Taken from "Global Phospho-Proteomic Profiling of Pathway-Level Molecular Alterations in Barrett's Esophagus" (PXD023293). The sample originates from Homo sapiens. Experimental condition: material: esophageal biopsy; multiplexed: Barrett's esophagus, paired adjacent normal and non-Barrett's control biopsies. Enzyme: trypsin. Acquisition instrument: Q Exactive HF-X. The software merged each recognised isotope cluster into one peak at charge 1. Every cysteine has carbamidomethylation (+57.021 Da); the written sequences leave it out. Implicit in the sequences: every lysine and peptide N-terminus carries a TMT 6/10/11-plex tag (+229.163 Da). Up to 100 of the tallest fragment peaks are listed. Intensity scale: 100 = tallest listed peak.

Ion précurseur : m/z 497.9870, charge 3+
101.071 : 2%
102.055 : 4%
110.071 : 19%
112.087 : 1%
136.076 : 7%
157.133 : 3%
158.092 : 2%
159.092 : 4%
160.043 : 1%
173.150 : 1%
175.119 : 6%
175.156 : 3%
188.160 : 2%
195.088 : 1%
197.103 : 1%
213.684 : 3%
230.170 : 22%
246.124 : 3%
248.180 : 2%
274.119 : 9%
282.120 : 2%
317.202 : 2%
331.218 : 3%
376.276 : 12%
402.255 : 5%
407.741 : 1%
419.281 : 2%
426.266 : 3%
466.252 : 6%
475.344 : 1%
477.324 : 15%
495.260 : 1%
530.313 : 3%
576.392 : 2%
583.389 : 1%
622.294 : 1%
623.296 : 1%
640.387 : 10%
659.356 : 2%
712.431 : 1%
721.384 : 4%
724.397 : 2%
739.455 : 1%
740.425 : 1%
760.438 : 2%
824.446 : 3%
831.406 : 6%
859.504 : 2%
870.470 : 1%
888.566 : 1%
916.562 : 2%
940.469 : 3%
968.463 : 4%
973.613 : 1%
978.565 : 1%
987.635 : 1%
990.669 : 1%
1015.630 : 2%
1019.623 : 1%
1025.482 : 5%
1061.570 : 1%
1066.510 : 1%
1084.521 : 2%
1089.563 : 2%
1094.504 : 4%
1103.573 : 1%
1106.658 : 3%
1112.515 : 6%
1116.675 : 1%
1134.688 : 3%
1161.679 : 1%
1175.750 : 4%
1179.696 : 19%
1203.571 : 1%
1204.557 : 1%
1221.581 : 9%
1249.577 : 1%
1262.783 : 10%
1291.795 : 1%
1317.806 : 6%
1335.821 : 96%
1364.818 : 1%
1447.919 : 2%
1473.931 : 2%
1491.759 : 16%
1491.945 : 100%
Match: SGGAGKVTK, 90%
PTMs: only the fixed ones | Theoretical neutral mass: 1490.9389 Da | Precursor error: +0.2 ppm | Bond coverage: 5 of 8 | Taxon: Homo sapiens
Peak assignments:
376.276  y1
477.324  y2
576.392  y3
990.669  y5
1175.750  y8
317.202  b1
916.562  b6
1015.630  b7
1116.675  b8
888.566  a6
987.635  a7
1491.945  parent
230.170  cleaved tag